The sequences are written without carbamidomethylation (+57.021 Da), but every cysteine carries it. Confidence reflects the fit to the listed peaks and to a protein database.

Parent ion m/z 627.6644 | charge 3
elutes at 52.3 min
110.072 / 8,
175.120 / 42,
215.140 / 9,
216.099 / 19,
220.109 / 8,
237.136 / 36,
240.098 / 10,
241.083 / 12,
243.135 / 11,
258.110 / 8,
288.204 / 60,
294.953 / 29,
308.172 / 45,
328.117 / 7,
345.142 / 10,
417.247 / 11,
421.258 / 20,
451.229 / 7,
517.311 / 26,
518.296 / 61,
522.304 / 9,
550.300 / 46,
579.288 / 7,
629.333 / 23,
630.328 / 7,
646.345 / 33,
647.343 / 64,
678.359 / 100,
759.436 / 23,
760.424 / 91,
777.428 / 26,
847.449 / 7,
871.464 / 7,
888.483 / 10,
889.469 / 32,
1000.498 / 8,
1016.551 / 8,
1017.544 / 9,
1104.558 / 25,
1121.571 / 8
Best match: VHALEQVSQELETQ[+0.9840]LR
Conf.: 0.99
PTMs: deamidation on Q14; Calculated mass: 1879.9640 Da; Protein match: Phakinin (BFSP2, Q13515); Residues: 122-137; Species: Homo sapiens; Measured neutral mass: 1879.971 Da; Order not shown by the fragments: V1-H2, S8-Q9
Ion assignments:
110.072 / 8 [imm H],
175.120 / 42 [y1],
215.140 / 9 [internal-LE-CO],
216.099 / 19 [internal-SQ],
220.109 / 8 [?],
237.136 / 36 [b2],
240.098 / 10 [internal-EQ-H2O],
241.083 / 12 [?],
243.135 / 11 [internal-LE],
258.110 / 8 [internal-EQ],
288.204 / 60 [y2],
294.953 / 29 [?],
308.172 / 45 [b3],
328.117 / 7 [?],
345.142 / 10 [internal-SQE],
417.247 / 11 [y3],
421.258 / 20 [b4],
451.229 / 7 [internal-HALE],
517.311 / 26 [?],
518.296 / 61 [y4],
522.304 / 9 [a5],
550.300 / 46 [b5],
579.288 / 7 [?],
629.333 / 23 [y5-H2O],
630.328 / 7 [?],
646.345 / 33 [?],
647.343 / 64 [y5],
678.359 / 100 [b6],
759.436 / 23 [?],
760.424 / 91 [y6],
777.428 / 26 [b7],
847.449 / 7 [?],
871.464 / 7 [y7-H2O],
888.483 / 10 [?],
889.469 / 32 [y7],
1000.498 / 8 [y8-NH3],
1016.551 / 8 [?],
1017.544 / 9 [?],
1104.558 / 25 [y9],
1121.571 / 8 [b10]

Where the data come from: Sample origin: Homo sapiens. Protease used: trypsin. The peptide ions were fragmented by HCD.